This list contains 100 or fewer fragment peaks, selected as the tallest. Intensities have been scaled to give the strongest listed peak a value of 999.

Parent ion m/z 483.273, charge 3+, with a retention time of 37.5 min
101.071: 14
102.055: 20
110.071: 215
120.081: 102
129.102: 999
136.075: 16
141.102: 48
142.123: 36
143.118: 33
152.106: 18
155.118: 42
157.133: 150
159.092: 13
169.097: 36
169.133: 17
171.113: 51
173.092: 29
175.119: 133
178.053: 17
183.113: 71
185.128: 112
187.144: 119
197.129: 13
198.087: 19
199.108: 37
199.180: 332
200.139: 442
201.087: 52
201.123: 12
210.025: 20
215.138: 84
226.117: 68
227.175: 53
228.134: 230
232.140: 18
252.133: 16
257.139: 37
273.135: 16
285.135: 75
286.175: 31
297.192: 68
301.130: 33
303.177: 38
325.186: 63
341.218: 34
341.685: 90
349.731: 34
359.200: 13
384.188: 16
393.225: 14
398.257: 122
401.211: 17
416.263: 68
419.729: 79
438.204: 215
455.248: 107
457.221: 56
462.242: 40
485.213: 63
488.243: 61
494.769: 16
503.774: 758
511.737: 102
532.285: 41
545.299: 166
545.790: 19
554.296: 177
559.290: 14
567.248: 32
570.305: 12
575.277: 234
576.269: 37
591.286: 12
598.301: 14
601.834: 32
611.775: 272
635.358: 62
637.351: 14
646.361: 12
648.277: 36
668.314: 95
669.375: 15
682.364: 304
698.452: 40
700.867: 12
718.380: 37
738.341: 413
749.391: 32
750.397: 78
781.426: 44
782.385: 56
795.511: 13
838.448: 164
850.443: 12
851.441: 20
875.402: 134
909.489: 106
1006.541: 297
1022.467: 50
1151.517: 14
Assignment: [+57.0215]-VALTPAGVHELAGR
Assignment confidence: likely
Measured neutral mass: 1446.797 Da
Peak assignments:
| m/z | ion |
|---|---|
| 129.102 | a1 |
| 503.774 | y10^2 |
| 200.139 | a2 |
| 682.364 | y6 |
| 1006.541 | y10 |
| 228.134 | b2 |
| 110.071 | imm(H) |
| 554.296 | y11^2 |
| 545.299 | y5 |
| 838.448 | y8 |
| 157.133 | internal AL-28 |
| 175.119 | y1 |
| 187.144 | internal LT-28 |
| 185.128 | internal AL |
| 455.248 | y9^2 |
| 909.489 | y9 |
| 341.685 | y6^2 |
| 215.138 | internal LT |
| 419.729 | y8^2 |
| 416.263 | y4 |
| 226.117 | internal PAG |
| 325.186 | internal PAGV |
| 171.113 | internal TP-28 |
| 141.102 | internal PA-28 |
| 781.426 | y7 |
| 462.242 | internal PAGVH |
| 303.177 | y3 |
| 199.108 | internal TP |
| 169.097 | internal PA |
| 341.218 | b3 |
| 601.834 | y12-18^2 |
| 286.175 | internal ALT |
| 102.055 | imm(E) |
| 545.790 | y11-17^2 |
| 232.140 | y2 |
| 494.769 | y10-18^2 |
| 637.351 | b13^2 |
| 197.129 | internal LT-18 |
| 646.361 | y13^2 |
| 591.286 | internal PAGVHE |

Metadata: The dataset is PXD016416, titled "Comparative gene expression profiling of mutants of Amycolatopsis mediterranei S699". Species: Amycolatopsis mediterranei S699. Sample conditions: material: cells. The proteins were cleaved with trypsin. Measurements were performed with Q Exactive as the instrument.